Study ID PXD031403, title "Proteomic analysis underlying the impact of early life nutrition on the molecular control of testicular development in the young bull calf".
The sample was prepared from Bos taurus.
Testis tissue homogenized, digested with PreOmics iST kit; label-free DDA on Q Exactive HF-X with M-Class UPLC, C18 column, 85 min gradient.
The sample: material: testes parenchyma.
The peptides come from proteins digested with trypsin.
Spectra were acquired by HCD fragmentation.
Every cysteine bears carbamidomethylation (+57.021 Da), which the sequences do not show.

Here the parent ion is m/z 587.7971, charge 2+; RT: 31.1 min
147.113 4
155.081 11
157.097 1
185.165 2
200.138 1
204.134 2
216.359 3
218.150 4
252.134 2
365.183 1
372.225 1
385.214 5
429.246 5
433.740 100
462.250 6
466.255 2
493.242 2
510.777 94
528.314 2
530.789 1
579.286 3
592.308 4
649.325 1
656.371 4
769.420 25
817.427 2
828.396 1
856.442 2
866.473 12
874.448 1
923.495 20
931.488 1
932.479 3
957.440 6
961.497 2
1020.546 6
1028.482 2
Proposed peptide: NEIREWEAK
Chance of being right: 90%
Modified residues: none
Chemical formula: C51H79N15O17
Error: +1.5 ppm
Share of listed intensity explained: 7%
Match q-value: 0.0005
Protein: Sorting nexin-2 (SNX2, Q2TBW7)
Location: 448-456
Order not shown by the fragments: N1-E2, I3-W6
Fragment ions:
147.113  y1+
218.150  y2+
931.488  y7+
466.255  y7++
828.396  b6+
957.440  b7+
1028.482  b8+
200.138  y2-H2O+
579.286  prec-NH3++